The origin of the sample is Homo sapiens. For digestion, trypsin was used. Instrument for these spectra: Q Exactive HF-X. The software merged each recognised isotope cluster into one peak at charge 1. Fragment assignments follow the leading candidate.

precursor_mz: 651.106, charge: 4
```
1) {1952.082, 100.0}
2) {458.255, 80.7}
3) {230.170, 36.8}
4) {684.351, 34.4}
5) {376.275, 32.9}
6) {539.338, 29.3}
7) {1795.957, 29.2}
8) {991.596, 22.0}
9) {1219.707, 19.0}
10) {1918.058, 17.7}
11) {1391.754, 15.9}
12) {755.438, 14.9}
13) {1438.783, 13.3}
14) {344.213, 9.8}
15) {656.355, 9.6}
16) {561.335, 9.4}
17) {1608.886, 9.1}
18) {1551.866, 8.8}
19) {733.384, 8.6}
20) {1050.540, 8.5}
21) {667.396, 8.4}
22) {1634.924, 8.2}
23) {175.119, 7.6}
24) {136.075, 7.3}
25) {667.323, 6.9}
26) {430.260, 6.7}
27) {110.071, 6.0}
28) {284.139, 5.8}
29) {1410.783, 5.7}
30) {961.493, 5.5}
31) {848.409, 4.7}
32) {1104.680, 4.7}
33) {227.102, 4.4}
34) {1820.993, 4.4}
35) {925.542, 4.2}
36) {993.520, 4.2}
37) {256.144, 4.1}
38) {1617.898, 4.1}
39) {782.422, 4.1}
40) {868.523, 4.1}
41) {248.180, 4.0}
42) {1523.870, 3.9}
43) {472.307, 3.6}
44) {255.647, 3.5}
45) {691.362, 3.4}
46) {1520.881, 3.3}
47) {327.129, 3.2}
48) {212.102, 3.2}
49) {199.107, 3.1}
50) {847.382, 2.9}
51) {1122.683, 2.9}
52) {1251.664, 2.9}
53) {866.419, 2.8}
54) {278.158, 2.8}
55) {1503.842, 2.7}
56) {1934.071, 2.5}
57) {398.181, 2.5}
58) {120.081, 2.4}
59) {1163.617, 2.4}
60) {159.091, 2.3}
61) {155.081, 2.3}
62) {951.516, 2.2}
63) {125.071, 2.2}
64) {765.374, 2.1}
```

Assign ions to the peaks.
y(1)	376.275
y(2)	539.338
y(3)	667.396
y(4)	782.422
y(6)	993.520
y(7)	1050.540
y(8)	1163.617
y(9)	1520.881
y(10)	1634.924
y(11)	1820.993
y(12)	1918.058
b(1)	344.213
b(2)	458.255
b(4)	684.351
b(8)	1438.783
b(9)	1551.866
b(10)	1608.886
y(9)-NH3	1503.842
y(10)-NH3	1617.898
b(4)-NH3	667.323
a(2)	430.260
a(4)	656.355
a(8)	1410.783
a(9)	1523.870
int. GP	155.081
int. PE-CO	199.107
int. NP	212.102
int. PE	227.102
int. PW-CO	256.144
int. PW	284.139
int. PND	327.129
int. PWN	398.181
int. NK(tmt)	472.307
int. PWNK(tmt)	755.438
int. PWNK(tmt)L	868.523
int. PWNK(tmt)LG	925.542
imm. Y	136.075
imm. W	159.091
intact tag	230.170

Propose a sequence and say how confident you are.
(tmt)-NNPEPWNK(tmt)LGPNDQYK(tmt) (prob. 99%)